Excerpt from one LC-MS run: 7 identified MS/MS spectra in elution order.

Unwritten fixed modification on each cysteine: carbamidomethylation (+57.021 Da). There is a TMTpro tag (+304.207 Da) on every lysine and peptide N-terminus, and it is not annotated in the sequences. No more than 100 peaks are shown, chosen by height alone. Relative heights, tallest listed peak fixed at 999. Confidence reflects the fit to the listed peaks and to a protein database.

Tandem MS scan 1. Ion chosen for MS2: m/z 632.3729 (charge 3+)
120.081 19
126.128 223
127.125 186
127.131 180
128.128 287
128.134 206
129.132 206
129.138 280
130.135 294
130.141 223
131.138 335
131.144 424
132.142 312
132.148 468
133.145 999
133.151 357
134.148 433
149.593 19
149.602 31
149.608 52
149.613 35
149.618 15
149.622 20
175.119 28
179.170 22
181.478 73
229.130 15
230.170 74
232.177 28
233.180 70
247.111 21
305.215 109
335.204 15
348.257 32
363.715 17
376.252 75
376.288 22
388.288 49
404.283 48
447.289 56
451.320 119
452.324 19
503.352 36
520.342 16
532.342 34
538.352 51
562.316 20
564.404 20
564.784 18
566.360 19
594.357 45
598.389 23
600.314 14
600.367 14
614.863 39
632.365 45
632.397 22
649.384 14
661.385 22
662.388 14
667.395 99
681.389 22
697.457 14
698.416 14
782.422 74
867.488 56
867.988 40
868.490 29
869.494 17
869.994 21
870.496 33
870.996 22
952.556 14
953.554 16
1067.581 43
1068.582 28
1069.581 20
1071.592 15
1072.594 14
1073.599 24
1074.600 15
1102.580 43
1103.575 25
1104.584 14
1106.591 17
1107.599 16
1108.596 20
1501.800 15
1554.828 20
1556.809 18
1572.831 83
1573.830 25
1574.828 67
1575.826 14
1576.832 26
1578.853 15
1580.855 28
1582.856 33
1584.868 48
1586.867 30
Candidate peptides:
  AAFSKDESK (confidence 99%)
Theoretical neutral mass: 1894.0982 Da
Precursor error: -0.7 ppm
Intensity explained: 76%
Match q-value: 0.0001
Precursor neutral mass: 1894.097 Da
Order taken from the database: none
Annotation:
* 120.081 = imm(F)
* 126.128 = reporter
* 127.125 = reporter
* 127.131 = reporter
* 128.128 = reporter
* 128.134 = reporter
* 129.132 = reporter
* 129.138 = reporter
* 130.135 = reporter
* 130.141 = reporter
* 131.138 = reporter
* 131.144 = reporter
* 132.142 = reporter
* 132.148 = reporter
* 133.145 = reporter
* 133.151 = reporter
* 134.148 = reporter
* 305.215 = whole tag
* 348.257 = a1
* 376.252 = b1
* 447.289 = b2
* 451.320 = y1
* 452.324 = y1 iso1
* 520.342 = y2-H2O
* 538.352 = y2
* 566.360 = a3
* 594.357 = b3
* 614.863 = b6²⁺
* 649.384 = y3-H2O
* 667.395 = y3
* 681.389 = b4
* 782.422 = y4

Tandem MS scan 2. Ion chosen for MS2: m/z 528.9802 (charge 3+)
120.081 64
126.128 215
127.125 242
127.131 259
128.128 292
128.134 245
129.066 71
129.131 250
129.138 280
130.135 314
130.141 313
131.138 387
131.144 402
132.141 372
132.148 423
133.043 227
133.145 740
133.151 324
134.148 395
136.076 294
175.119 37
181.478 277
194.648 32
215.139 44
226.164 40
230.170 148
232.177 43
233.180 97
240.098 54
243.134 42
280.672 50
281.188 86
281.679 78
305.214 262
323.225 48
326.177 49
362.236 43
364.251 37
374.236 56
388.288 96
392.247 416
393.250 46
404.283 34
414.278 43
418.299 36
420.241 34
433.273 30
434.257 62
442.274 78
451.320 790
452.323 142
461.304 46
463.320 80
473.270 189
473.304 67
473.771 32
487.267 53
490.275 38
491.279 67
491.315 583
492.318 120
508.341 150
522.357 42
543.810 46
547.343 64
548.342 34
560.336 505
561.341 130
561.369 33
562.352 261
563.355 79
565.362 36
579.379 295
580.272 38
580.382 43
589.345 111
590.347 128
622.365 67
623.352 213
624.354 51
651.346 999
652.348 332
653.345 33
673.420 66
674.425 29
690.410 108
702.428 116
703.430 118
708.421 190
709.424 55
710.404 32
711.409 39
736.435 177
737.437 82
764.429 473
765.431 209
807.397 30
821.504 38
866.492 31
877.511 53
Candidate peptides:
  SVCLLEQK (confidence 99%)
Theoretical neutral mass: 1583.9202 Da
Precursor error: -0.9 ppm
Intensity explained: 75%
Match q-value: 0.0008
Precursor neutral mass: 1583.919 Da
Order taken from the database: none
Annotation:
* 126.128 = reporter
* 127.125 = reporter
* 127.131 = reporter
* 128.128 = reporter
* 128.134 = reporter
* 129.131 = reporter
* 129.138 = reporter
* 130.135 = reporter
* 130.141 = reporter
* 131.138 = reporter
* 131.144 = reporter
* 132.141 = reporter
* 132.148 = reporter
* 133.043 = imm(C(cam))
* 133.145 = reporter
* 133.151 = reporter
* 134.148 = reporter
* 215.139 = int(LE-CO)
* 226.164 = y1²⁺
* 243.134 = int(LE)
* 281.679 = y2-NH3²⁺
* 305.214 = whole tag
* 364.251 = a1
* 392.247 = b1
* 393.250 = b1 iso1
* 451.320 = y1
* 452.323 = y1 iso1
* 463.320 = a2
* 473.304 = b2-H2O
* 491.315 = b2
* 492.318 = b2 iso1
* 561.369 = y2-H2O
* 562.352 = y2-NH3
* 563.355 = y2-NH3 iso1
* 579.379 = y2
* 580.382 = y2 iso1
* 623.352 = a3
* 624.354 = a3 iso1
* 651.346 = b3
* 652.348 = b3 iso1
* 690.410 = y3-H2O
* 708.421 = y3
* 709.424 = y3 iso1
* 736.435 = a4
* 737.437 = a4 iso1
* 764.429 = b4
* 765.431 = b4 iso1
* 821.504 = y4
* 877.511 = b5

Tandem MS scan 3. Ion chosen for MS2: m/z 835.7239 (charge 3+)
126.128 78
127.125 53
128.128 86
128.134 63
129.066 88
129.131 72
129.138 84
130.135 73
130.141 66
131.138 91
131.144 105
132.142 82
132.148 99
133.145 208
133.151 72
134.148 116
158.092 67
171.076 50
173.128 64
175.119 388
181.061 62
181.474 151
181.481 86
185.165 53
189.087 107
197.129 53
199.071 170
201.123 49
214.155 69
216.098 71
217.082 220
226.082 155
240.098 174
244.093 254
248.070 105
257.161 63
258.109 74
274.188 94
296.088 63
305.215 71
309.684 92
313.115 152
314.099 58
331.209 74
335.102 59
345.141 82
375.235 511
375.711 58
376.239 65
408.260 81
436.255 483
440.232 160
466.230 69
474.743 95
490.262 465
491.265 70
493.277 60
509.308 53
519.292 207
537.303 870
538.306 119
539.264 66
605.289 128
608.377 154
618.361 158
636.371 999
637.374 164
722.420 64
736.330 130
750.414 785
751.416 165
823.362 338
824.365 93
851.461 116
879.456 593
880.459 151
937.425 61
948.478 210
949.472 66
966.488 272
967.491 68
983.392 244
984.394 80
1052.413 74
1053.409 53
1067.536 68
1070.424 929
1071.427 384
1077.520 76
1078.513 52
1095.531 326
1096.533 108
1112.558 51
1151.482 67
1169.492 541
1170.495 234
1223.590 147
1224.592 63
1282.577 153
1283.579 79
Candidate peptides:
  MTVNESEQLVSCSMDDTVR (confidence 99%)
Theoretical neutral mass: 2504.1518 Da
Precursor error: -0.8 ppm
Intensity explained: 89%
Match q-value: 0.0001
Precursor neutral mass: 2504.150 Da
Order taken from the database: none
Annotation:
* 126.128 = reporter
* 127.125 = reporter
* 128.128 = reporter
* 128.134 = reporter
* 129.131 = reporter
* 129.138 = reporter
* 130.135 = reporter
* 130.141 = reporter
* 131.138 = reporter
* 131.144 = reporter
* 132.142 = reporter
* 132.148 = reporter
* 133.145 = reporter
* 133.151 = reporter
* 134.148 = reporter
* 158.092 = y1-NH3
* 173.128 = int(TV-CO)
* 175.119 = y1
* 189.087 = int(ES-CO)
* 199.071 = int(ES-H2O)
* 201.123 = int(TV)
* 216.098 = int(NE-CO)
* 217.082 = int(ES)
* 226.082 = int(NE-H2O)
* 240.098 = int(EQ-H2O)
* 244.093 = int(NE)
* 248.070 = int(SC)
* 257.161 = y2-NH3
* 258.109 = int(EQ)
* 274.188 = y2
* 305.215 = whole tag
* 335.102 = int(SCS)
* 345.141 = int(SEQ)
* 375.235 = y3
* 376.239 = y3 iso1
* 408.260 = a1
* 436.255 = b1
* 490.262 = y4
* 491.265 = y4 iso1
* 509.308 = a2
* 519.292 = b2-H2O
* 537.303 = b2
* 538.306 = b2 iso1
* 605.289 = y5
* 608.377 = a3
* 618.361 = b3-H2O
* 636.371 = b3
* 637.374 = b3 iso1
* 722.420 = a4
* 736.330 = y6
* 750.414 = b4
* 751.416 = b4 iso1
* 823.362 = y7
* 824.365 = y7 iso1
* 851.461 = a5
* 879.456 = b5
* 880.459 = b5 iso1
* 948.478 = b6-H2O
* 966.488 = b6
* 967.491 = b6 iso1
* 983.392 = y8
* 984.394 = y8 iso1
* 1052.413 = y9-H2O
* 1053.409 = y9-H2O iso1
* 1067.536 = a7
* 1070.424 = y9
* 1071.427 = y9 iso1
* 1077.520 = b7-H2O
* 1078.513 = b7-H2O iso1
* 1095.531 = b7
* 1096.533 = b7 iso1
* 1151.482 = y10-H2O
* 1169.492 = y10
* 1170.495 = y10 iso1
* 1223.590 = b8
* 1224.592 = b8 iso1
* 1282.577 = y11
* 1283.579 = y11 iso1

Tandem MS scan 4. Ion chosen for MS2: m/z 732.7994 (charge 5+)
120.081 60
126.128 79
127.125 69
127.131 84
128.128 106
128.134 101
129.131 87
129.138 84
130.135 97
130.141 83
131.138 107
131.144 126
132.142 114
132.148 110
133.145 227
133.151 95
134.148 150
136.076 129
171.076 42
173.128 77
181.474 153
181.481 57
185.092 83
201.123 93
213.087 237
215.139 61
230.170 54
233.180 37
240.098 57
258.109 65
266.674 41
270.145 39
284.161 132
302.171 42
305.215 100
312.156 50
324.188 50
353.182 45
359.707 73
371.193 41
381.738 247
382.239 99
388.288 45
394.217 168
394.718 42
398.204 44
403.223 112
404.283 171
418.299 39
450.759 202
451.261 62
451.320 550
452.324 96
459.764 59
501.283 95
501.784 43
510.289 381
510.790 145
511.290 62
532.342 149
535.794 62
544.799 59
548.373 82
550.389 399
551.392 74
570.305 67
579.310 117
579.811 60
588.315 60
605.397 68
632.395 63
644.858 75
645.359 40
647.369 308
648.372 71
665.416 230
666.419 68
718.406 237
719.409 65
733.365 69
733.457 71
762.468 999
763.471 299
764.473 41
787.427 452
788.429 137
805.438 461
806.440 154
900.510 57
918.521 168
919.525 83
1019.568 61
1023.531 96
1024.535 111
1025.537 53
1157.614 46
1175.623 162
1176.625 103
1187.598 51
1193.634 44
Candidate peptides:
  VQDASLTSSILSGASLTDSTSSATLSIPDVK (confidence 99%)
Theoretical neutral mass: 3658.9650 Da
Precursor error: -1.2 ppm
Intensity explained: 70%
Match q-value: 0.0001
Precursor neutral mass: 3658.961 Da
Order taken from the database: I10-I27
Annotation:
* 126.128 = reporter
* 127.125 = reporter
* 127.131 = reporter
* 128.128 = reporter
* 128.134 = reporter
* 129.131 = reporter
* 129.138 = reporter
* 130.135 = reporter
* 130.141 = reporter
* 131.138 = reporter
* 131.144 = reporter
* 132.142 = reporter
* 132.148 = reporter
* 133.145 = reporter
* 133.151 = reporter
* 134.148 = reporter
* 173.128 = int(SL-CO)
* 185.092 = int(PD-CO)
* 201.123 = int(SL)
* 213.087 = int(PD)
* 215.139 = int(LT)
* 284.161 = int(SLT-H2O)
* 302.171 = int(SLT)
* 305.215 = whole tag
* 312.156 = int(PDV)
* 381.738 = y4²⁺
* 382.239 = y4²⁺ iso1
* 404.283 = b1
* 451.320 = y1
* 452.324 = y1 iso1
* 532.342 = b2
* 550.389 = y2
* 551.392 = y2 iso1
* 647.369 = b3
* 648.372 = b3 iso1
* 665.416 = y3
* 666.419 = y3 iso1
* 718.406 = b4
* 719.409 = b4 iso1
* 762.468 = y4
* 763.471 = y4 iso1
* 764.473 = y4 iso2
* 787.427 = b5-H2O
* 788.429 = b5-H2O iso1
* 805.438 = b5
* 806.440 = b5 iso1
* 900.510 = b6-H2O
* 918.521 = b6
* 919.525 = b6 iso1
* 1019.568 = b7
* 1175.623 = b9-H2O
* 1176.625 = b9-H2O iso1
* 1193.634 = b9

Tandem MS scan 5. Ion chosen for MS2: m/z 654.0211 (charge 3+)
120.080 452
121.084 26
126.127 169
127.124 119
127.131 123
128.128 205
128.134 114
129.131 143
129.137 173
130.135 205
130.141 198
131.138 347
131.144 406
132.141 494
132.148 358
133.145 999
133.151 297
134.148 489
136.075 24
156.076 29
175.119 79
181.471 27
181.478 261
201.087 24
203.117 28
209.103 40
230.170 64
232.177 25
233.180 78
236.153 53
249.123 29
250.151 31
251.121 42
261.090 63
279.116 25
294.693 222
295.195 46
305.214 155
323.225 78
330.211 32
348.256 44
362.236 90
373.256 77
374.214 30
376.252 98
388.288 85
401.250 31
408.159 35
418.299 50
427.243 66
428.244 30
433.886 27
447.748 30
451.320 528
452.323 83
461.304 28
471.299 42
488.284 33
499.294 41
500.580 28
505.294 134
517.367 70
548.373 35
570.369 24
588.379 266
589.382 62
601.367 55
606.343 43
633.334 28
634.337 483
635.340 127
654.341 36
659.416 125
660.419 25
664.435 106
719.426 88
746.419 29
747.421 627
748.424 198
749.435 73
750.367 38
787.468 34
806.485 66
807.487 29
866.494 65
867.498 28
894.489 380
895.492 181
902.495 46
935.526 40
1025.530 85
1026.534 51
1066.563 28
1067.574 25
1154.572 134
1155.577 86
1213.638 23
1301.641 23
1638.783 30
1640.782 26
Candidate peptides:
  AEELFMEFAHK (confidence 99%)
Theoretical neutral mass: 1959.0421 Da
Precursor error: -0.3 ppm
Intensity explained: 83%
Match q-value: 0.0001
Precursor neutral mass: 1959.041 Da
Order taken from the database: none
Annotation:
* 120.080 = imm(F)
* 121.084 = imm(F) iso1
* 126.127 = reporter
* 127.124 = reporter
* 127.131 = reporter
* 128.128 = reporter
* 128.134 = reporter
* 129.131 = reporter
* 129.137 = reporter
* 130.135 = reporter
* 130.141 = reporter
* 131.138 = reporter
* 131.144 = reporter
* 132.141 = reporter
* 132.148 = reporter
* 133.145 = reporter
* 133.151 = reporter
* 134.148 = reporter
* 209.103 = int(AH)
* 251.121 = int(FM-CO)
* 261.090 = int(ME)
* 279.116 = int(FM)
* 294.693 = y2²⁺
* 295.195 = y2²⁺ iso1
* 305.214 = whole tag
* 330.211 = y3²⁺
* 348.256 = a1
* 376.252 = b1
* 408.159 = int(FME)
* 451.320 = y1
* 452.323 = y1 iso1
* 505.294 = b2
* 570.369 = y2-H2O
* 588.379 = y2
* 589.382 = y2 iso1
* 606.343 = a3
* 634.337 = b3
* 635.340 = b3 iso1
* 659.416 = y3
* 660.419 = y3 iso1
* 719.426 = a4
* 747.421 = b4
* 748.424 = b4 iso1
* 806.485 = y4
* 807.487 = y4 iso1
* 866.494 = a5
* 867.498 = a5 iso1
* 894.489 = b5
* 895.492 = b5 iso1
* 935.526 = y5
* 1025.530 = b6
* 1026.534 = b6 iso1
* 1066.563 = y6
* 1067.574 = y6 iso1
* 1154.572 = b7
* 1155.577 = b7 iso1
* 1213.638 = y7
* 1301.641 = b8

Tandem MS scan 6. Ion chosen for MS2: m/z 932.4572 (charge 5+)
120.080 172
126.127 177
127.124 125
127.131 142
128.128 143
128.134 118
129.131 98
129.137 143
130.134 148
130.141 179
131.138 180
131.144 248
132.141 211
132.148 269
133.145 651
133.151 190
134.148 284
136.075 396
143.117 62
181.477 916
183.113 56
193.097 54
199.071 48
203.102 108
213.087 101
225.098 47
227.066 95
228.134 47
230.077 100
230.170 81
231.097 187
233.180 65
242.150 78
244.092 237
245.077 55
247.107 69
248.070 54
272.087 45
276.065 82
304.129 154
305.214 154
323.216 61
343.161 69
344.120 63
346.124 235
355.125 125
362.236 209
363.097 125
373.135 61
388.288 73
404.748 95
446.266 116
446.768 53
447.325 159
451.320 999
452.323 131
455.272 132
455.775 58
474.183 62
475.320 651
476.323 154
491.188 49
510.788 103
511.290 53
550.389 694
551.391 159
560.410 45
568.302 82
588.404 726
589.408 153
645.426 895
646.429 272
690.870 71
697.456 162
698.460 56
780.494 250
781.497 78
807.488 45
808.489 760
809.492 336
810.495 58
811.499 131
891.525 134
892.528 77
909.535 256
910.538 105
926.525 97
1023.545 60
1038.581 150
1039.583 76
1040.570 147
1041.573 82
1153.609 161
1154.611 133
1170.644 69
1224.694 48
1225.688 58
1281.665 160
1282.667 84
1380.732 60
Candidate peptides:
  GILGYTEDQVVSCDFNSNSHSSTFDAGAGIALNDNFVK (confidence 90%)
Theoretical neutral mass: 4657.2528 Da
Precursor error: -0.7 ppm
Intensity explained: 85%
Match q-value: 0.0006
Precursor neutral mass: 4657.250 Da
Order taken from the database: V11-I30, A31-L32
Annotation:
* 120.080 = imm(F)
* 126.127 = reporter
* 127.124 = reporter
* 127.131 = reporter
* 128.128 = reporter
* 128.134 = reporter
* 129.131 = reporter
* 129.137 = reporter
* 130.134 = reporter
* 130.141 = reporter
* 131.138 = reporter
* 131.144 = reporter
* 132.141 = reporter
* 132.148 = reporter
* 133.145 = reporter
* 133.151 = reporter
* 134.148 = reporter
* 136.075 = imm(Y)
* 203.102 = int(TE-CO)
* 213.087 = int(TE-H2O)
* 225.098 = int(SH)
* 227.066 = int(ED-H2O)
* 228.134 = int(QV)
* 230.077 = int(ND)
* 231.097 = int(TE)
* 242.150 = int(AGI)
* 244.092 = int(DQ)
* 245.077 = int(ED)
* 248.070 = int(SC)
* 276.065 = int(CD)
* 305.214 = whole tag
* 343.161 = int(DQV)
* 344.120 = int(NDN)
* 346.124 = int(TED)
* 355.125 = int(EDQ-H2O)
* 362.236 = b1
* 363.097 = int(SCD)
* 373.135 = int(EDQ)
* 447.325 = a2
* 451.320 = y1
* 452.323 = y1 iso1
* 474.183 = int(TEDQ)
* 475.320 = b2
* 476.323 = b2 iso1
* 491.188 = int(NDNF)
* 550.389 = y2
* 551.391 = y2 iso1
* 560.410 = a3
* 588.404 = b3
* 589.408 = b3 iso1
* 645.426 = b4
* 646.429 = b4 iso1
* 697.456 = y3
* 698.460 = y3 iso1
* 780.494 = a5
* 781.497 = a5 iso1
* 808.489 = b5
* 809.492 = b5 iso1
* 810.495 = b5 iso2
* 811.499 = y4
* 891.525 = b6-H2O
* 892.528 = b6-H2O iso1
* 909.535 = b6
* 910.538 = b6 iso1
* 926.525 = y5
* 1023.545 = y6-NH3
* 1038.581 = b7
* 1039.583 = b7 iso1
* 1040.570 = y6
* 1041.573 = y6 iso1
* 1153.609 = b8
* 1154.611 = b8 iso1
* 1224.694 = y8
* 1225.688 = y8 iso1
* 1281.665 = b9
* 1282.667 = b9 iso1
* 1380.732 = b10

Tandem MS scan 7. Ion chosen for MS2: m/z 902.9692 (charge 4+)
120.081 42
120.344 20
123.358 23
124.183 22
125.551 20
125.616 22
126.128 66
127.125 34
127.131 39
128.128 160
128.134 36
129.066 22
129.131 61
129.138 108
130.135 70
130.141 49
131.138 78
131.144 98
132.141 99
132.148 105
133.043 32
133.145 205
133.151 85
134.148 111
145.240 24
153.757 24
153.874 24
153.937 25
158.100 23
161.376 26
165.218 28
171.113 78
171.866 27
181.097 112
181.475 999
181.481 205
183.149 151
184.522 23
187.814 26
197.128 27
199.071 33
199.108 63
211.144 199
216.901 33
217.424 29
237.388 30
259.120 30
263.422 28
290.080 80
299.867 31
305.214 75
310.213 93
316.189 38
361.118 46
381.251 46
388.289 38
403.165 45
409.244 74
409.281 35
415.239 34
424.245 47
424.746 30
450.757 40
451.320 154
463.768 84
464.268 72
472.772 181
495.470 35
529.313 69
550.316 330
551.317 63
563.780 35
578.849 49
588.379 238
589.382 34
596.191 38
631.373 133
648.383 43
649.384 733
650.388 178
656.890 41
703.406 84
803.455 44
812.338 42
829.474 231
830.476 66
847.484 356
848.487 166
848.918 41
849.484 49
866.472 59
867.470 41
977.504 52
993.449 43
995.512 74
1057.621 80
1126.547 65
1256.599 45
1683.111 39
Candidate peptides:
  SGTVPTPLVVGLGAACELAQQEMEYDHK (confidence 90%)
Theoretical neutral mass: 3607.8512 Da
Precursor error: -1.0 ppm
Intensity explained: 66%
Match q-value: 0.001
Precursor neutral mass: 3607.848 Da
Order taken from the database: S1-T3, P5-T6, P7-L8, V9-E22
Annotation:
* 126.128 = reporter
* 127.125 = reporter
* 127.131 = reporter
* 128.128 = reporter
* 128.134 = reporter
* 129.066 = int(GA)
* 129.131 = reporter
* 129.138 = reporter
* 130.135 = reporter
* 130.141 = reporter
* 131.138 = reporter
* 131.144 = reporter
* 132.141 = reporter
* 132.148 = reporter
* 133.043 = imm(C(cam))
* 133.145 = reporter
* 133.151 = reporter
* 134.148 = reporter
* 171.113 = int(GL)
* 181.097 = int(PT-H2O)
* 183.149 = int(PL-CO)
* 197.128 = int(VP)
* 199.108 = int(PT)
* 211.144 = int(PL)
* 290.080 = int(CE)
* 305.214 = whole tag
* 310.213 = int(PLV)
* 361.118 = int(ACE)
* 403.165 = int(CEL)
* 409.244 = int(PTPL)
* 409.281 = int(PLVV)
* 451.320 = y1
* 550.316 = b3
* 551.317 = b3 iso1
* 563.780 = y6²⁺
* 588.379 = y2
* 589.382 = y2 iso1
* 631.373 = b4-H2O
* 649.384 = b4
* 650.388 = b4 iso1
* 703.406 = y3
* 829.474 = b6-H2O
* 830.476 = b6-H2O iso1
* 847.484 = b6
* 848.487 = b6 iso1
* 849.484 = b6 iso2
* 866.472 = y4
* 867.470 = y4 iso1
* 977.504 = y5-H2O
* 995.512 = y5
* 1057.621 = b8
* 1126.547 = y6

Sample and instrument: Species in the dataset: Homo sapiens and Mus musculus. The study tests whether the enzyme PCMT1 forms the C-terminal cyclic imide degron recognised by cereblon (CRBN), and how PCMT1 and CRBN regulate substrates such as GLUL and PPA1. The deposited runs are high-pH fractions of one TMT-multiplexed proteome of hippocampus from wild-type and Crbn knockout mice, with 4 mice per genotype. Recorded for this sample: run type: fraction series; material: hippocampus; tmt channels: wild type and Crbn knockout mice (4 each); fraction: 14. Proteins were subjected to digestion with trypsin. Spectra from Orbitrap Eclipse, fragmentation method HCD.